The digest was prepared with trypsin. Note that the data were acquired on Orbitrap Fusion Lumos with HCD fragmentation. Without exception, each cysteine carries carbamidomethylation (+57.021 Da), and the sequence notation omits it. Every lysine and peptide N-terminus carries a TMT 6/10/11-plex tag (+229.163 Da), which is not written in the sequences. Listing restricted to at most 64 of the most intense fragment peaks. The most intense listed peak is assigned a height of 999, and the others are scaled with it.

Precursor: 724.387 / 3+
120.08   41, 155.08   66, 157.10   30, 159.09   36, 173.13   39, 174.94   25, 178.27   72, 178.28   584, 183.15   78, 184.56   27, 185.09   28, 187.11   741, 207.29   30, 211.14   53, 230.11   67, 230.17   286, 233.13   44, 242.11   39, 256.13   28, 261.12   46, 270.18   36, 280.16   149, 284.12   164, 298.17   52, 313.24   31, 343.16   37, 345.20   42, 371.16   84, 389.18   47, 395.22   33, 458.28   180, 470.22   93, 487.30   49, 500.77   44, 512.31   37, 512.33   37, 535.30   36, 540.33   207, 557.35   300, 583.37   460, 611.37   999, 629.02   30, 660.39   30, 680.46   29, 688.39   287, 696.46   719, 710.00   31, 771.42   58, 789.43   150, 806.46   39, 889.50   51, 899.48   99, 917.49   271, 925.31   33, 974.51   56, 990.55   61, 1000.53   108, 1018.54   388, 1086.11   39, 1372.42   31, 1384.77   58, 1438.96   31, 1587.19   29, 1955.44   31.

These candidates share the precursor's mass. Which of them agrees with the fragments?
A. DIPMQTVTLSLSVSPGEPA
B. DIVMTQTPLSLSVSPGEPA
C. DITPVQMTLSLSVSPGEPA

B
b and y ions matched to peaks: 4 for A, 9 for B and 4 for C.

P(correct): 99%
Peak labels:
187.11 y2
1018.54 b7
557.35 b3
688.39 b4
230.17 whole tag
917.49 b6
458.28 b2
284.12 int(PGE)
789.43 b5
280.16 int(PLS-H2O)
1000.53 b7-H2O
899.48 b6-H2O
470.22 y5
371.16 int(SPGE)
990.55 a7
771.42 b5-H2O
298.17 int(PLS)
889.50 a6
345.20 b1
242.11 int(SPG)
660.39 a4